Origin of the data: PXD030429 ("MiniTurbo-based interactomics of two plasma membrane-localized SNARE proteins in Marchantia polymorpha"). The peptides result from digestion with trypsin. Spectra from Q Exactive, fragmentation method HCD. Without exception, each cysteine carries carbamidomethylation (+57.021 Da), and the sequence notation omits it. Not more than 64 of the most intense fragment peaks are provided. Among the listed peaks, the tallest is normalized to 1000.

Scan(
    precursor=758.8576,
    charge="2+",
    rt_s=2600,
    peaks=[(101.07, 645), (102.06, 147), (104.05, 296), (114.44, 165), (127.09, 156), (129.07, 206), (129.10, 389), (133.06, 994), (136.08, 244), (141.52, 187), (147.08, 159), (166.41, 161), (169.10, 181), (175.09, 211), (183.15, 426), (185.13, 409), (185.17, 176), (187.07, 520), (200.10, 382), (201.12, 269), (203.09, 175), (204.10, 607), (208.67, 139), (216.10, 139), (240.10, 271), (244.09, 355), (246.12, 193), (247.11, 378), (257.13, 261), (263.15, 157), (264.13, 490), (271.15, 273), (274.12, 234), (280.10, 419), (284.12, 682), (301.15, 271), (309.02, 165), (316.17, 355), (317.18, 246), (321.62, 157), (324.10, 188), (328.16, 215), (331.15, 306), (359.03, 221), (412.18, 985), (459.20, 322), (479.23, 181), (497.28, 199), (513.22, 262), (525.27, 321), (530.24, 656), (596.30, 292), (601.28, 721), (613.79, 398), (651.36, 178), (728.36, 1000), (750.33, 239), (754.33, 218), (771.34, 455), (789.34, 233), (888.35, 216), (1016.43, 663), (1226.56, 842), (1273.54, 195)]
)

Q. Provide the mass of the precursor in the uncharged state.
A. The neutral mass is 1515.701 Da, from (m/z − 1.00728) × 2.

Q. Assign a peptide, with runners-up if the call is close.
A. MAQQAASTPADQLAN (prob. 99%)

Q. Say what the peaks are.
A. 728.36 = y7, 133.06 = y1, 412.18 = int(PADQ), 601.28 = b6, 284.12 = int(PAD), 530.24 = b5, 101.07 = imm Q, 204.10 = y2, 187.07 = y2-NH3, 771.34 = b8-H2O, 459.20 = b4, 525.27 = int(PADQL), 331.15 = b3, 104.05 = imm M, 596.30 = int(PADQLA), 513.22 = b5-NH3, 317.18 = y3, 328.16 = int(AQQ), 175.09 = a2, 203.09 = b2

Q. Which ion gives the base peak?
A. The ion observed at m/z 728.36 is y7. It represents the last 7 residues (PADQLAN), charge 1+.

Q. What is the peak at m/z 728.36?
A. m/z 728.36 is labelled y7, which refers to the last 7 residues (PADQLAN), charge 1+.